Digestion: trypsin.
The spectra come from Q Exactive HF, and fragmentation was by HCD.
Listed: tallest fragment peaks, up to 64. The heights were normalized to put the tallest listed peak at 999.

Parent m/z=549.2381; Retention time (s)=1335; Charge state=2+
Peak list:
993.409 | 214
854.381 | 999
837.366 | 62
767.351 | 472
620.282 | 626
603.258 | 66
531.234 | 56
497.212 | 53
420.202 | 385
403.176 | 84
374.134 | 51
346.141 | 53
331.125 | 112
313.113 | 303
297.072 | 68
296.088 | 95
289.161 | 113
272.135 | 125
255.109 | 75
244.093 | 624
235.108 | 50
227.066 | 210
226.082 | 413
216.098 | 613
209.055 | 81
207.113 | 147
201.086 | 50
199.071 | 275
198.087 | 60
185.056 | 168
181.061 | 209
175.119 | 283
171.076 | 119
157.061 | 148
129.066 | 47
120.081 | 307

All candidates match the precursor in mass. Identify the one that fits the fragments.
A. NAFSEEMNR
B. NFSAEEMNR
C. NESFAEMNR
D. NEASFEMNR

C
b and y ions matched in the spectrum: 3 for A, 3 for B, 8 for C and 5 for D.

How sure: 99%
Identified fragments: 175.119 -> y1, 289.161 -> y2, 420.202 -> y3, 620.282 -> y5, 767.351 -> y6, 854.381 -> y7, 244.093 -> b2, 331.125 -> b3, 272.135 -> y2-NH3, 403.176 -> y3-NH3, 531.234 -> y4-H2O, 603.258 -> y5-NH3, 226.082 -> b2-H2O, 227.066 -> b2-NH3, 313.113 -> b3-H2O, 216.098 -> a2, 201.086 -> AE internal, 207.113 -> SF-CO internal, 235.108 -> SF internal, 120.081 -> immonium F